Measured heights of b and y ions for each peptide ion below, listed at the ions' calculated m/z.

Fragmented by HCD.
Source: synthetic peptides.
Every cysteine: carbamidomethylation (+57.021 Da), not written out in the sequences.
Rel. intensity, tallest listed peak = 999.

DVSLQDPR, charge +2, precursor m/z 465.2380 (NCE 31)
175.119(52) = y1
215.103(159) = b2
258.132(10) = y4++
272.172(999) = y2
302.135(56) = b3
314.674(4) = y5++
387.199(27) = y3
515.257(166) = y4
628.341(82) = y5
715.373(542) = y6

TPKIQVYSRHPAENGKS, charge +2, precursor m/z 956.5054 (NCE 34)
199.108(385) = b2
327.203(781) = b3
405.209(295) = y4
440.287(777) = b4
534.252(151) = y5
568.345(279) = b5
667.414(251) = b6
702.342(878) = y7
754.404(164) = b13++
793.408(185) = y14++
811.426(199) = b14++
839.401(171) = y8
857.455(290) = y15++
903.984(666) = b16++
905.982(412) = y16++
1073.610(373) = b9
1082.534(428) = y10
1210.669(597) = b10
1245.597(713) = y11
1344.666(674) = y12
1472.724(999) = y13
1585.808(412) = y14

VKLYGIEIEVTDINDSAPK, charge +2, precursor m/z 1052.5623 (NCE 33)
147.113(150) = y1
228.171(531) = b2
244.166(999) = y2
315.203(120) = y3
341.255(384) = b3
402.235(342) = y4
504.318(109) = b4
517.262(163) = y5
561.340(80) = b5
631.305(291) = y6
674.424(219) = b6
744.389(300) = y7
803.466(160) = b7
859.416(207) = y8
916.550(122) = b8
960.463(406) = y9
1003.028(65) = y18++
1045.593(132) = b9
1059.532(271) = y10
1144.661(103) = b10
1188.574(447) = y11
1301.658(282) = y12
1360.736(83) = b12
1430.701(441) = y13
1543.785(79) = y14
1600.807(350) = y15
1763.870(155) = y16

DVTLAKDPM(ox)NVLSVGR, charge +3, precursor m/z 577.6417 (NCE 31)
175.119(71) = y1
215.103(352) = b2
232.140(59) = y2
316.150(208) = b3
331.209(62) = y3
418.241(353) = y4
429.234(52) = b4
494.244(31) = b9++
494.766(219) = y9++
500.271(46) = b5
531.325(999) = y5
551.266(16) = b10++
600.800(29) = b11++
616.327(257) = y11++
630.393(111) = y6
651.845(599) = y12++
708.387(236) = y13++
743.393(127) = b7
744.436(170) = y7
750.392(52) = b14++
758.911(500) = y14++
840.446(11) = b8
987.482(43) = b9
988.524(276) = y9
1101.525(54) = b10
1103.551(162) = y10

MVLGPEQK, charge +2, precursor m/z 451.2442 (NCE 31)
147.113(56) = y1
231.116(415) = b2
251.137(36) = y4++
275.171(144) = y2
336.190(47) = y6++
344.200(18) = b3
401.222(6) = b4
404.214(18) = y3
498.274(4) = b5
501.267(266) = y4
558.288(566) = y5
671.372(999) = y6
770.441(172) = y7

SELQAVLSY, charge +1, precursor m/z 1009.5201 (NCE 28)
182.081(8) = y1
217.082(165) = b2
269.113(69) = y2
330.166(223) = b3
382.197(52) = y3
458.225(237) = b4
481.266(45) = y4
529.262(999) = b5
552.303(35) = y5
628.330(858) = b6
680.361(39) = y6
741.414(270) = b7
828.446(120) = b8

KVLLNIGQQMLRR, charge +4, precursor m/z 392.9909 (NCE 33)
175.119(558) = y1
222.656(7) = y3++
228.171(42) = b2
284.694(8) = b5++
288.176(20) = y4++
341.255(214) = b3
352.205(109) = y5++
416.235(223) = y6++
444.304(12) = y3
444.745(999) = y7++
454.339(113) = b4
501.287(160) = y8++
558.309(122) = y9++
568.382(60) = b5
575.345(22) = y4
703.403(12) = y5

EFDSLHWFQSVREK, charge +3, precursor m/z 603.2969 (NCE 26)
147.113(38) = y1
277.118(46) = b2
309.682(33) = y5++
373.711(32) = y6++
432.257(30) = y3
447.246(63) = y7++
531.325(53) = y4
540.285(164) = y8++
608.815(410) = y9++
618.357(316) = y5
639.283(14) = b10++
665.357(165) = y10++
708.873(330) = y11++
746.416(165) = y6
766.386(999) = y12++
831.389(75) = b13++
839.920(133) = y13++
893.484(66) = y7
915.400(31) = b7
1079.563(60) = y8

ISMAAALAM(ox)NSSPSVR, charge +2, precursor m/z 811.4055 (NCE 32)
175.119(178) = y1
201.123(145) = b2
274.187(17) = y2
332.164(111) = b3
361.219(36) = y3
403.201(141) = b4
447.211(11) = y8++
458.272(496) = y4
474.238(130) = b5
539.271(19) = y10++
610.309(22) = y12++
632.336(213) = y6
658.359(50) = b7
746.379(379) = y7
893.415(418) = y8
964.452(999) = y9
1077.536(658) = y10
1148.573(555) = y11
1164.539(115) = b12
1219.610(338) = y12
1290.647(156) = y13
1421.688(43) = y14

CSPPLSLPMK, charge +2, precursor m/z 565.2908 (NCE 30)
147.113(108) = y1
248.070(219) = b2
278.153(16) = y2
345.123(19) = b3
375.206(132) = y3
393.233(135) = y7++
441.760(999) = y8++
485.276(18) = y9++
488.290(11) = y4
575.322(51) = y5
688.406(39) = y6
785.459(270) = y7
882.512(663) = y8
969.544(32) = y9

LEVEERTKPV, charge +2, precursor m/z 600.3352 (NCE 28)
215.139(999) = y2
243.134(356) = b2
342.202(45) = b3
343.234(16) = y3
365.216(7) = y6++
429.738(17) = y7++
444.282(6) = y4
471.245(24) = b4
479.272(230) = y8++
493.269(45) = b8++
541.796(109) = b9++
543.793(125) = y9++
729.425(81) = y6
756.389(25) = b6
857.436(32) = b7
858.468(200) = y7
957.536(354) = y8
985.531(809) = b8
1086.579(60) = y9